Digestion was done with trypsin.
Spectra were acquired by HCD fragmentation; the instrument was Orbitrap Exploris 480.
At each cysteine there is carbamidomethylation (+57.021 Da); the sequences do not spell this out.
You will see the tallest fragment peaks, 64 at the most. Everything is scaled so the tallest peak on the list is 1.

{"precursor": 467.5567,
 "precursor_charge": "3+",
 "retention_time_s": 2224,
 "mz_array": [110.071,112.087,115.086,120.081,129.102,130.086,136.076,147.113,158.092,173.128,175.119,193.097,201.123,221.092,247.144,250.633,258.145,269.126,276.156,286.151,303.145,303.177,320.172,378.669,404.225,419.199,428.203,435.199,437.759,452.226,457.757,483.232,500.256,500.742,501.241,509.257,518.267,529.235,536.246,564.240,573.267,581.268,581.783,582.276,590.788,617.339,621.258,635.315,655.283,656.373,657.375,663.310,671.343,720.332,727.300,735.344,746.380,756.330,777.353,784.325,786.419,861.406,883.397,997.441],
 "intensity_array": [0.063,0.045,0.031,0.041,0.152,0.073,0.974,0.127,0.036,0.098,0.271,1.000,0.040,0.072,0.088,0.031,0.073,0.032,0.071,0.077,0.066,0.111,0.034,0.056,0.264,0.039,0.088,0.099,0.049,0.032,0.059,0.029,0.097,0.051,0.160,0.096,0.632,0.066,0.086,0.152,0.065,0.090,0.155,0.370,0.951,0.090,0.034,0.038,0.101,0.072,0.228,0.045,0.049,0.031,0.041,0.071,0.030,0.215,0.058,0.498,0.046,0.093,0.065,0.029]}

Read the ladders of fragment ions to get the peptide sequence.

Neutral mass 1399.648 Da (precursor m/z 467.5567, 3+).

y ladder (C-terminus first), start = water + proton (19.018):
y1 175.119: +156.101 = R
y2 303.177: +128.058 = Q
y3 404.225: +101.048 = T
y4 518.267: +114.042 = N
y5 617.339: +99.072 = V
y6 746.380: +129.041 = E
y7 861.406: +115.026 = D
What is left from the last y ion to MH+: 539.25 = an unresolved gap

Reading from the N-terminal end, the b series starts at a proton (1.007):
b2 221.092: +220.085 = a mass that would fit G + Y
b 655.283: +434.191 = an unresolved gap
b 784.325: +129.042 = E
b 883.397: +99.072 = V
b 997.441: +114.044 = N
The gap from the last b ion to the whole peptide (MH+, less water) is 385.20, which corresponds to an unresolved gap

Between the cleavages of b 221.092 and y 861.406, by the precursor mass: 319.16 = a mass that would fit R + Y

These steps get as far as <220.085><319.16>DEVNTQR, leaving the gaps open.

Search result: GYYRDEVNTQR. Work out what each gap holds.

GY weighs 220.085, for the gap of 220.085.
YR weighs 319.164, for the gap of 319.16.
Whole peptide: calculated 1399.648 Da, measured 1399.648.

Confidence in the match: near certain
Ions assigned: 112.087 = immonium R-NH3 | 136.076 = immonium Y | 158.092 = y1-NH3 | 175.119 = y1 | 193.097 = a2 | 221.092 = b2 | 250.633 = y4-H2O^2+ | 286.151 = y2-NH3 | 303.177 = y2 | 320.172 = int. YR | 404.225 = y3 | 435.199 = int. YRD | 483.232 = int. YYR | 500.256 = y4-H2O | 500.742 = y8-NH3^2+ | 501.241 = y4-NH3 | 509.257 = y8^2+ | 518.267 = y4 | 564.240 = int. YRDE | 581.783 = y9-H2O^2+ | 582.276 = y9-NH3^2+ | 590.788 = y9^2+ | 617.339 = y5 | 655.283 = b5 | 663.310 = y10-H2O^2+ | 746.380 = y6 | 756.330 = a6 | 784.325 = b6 | 861.406 = y7 | 883.397 = b7 | 997.441 = b8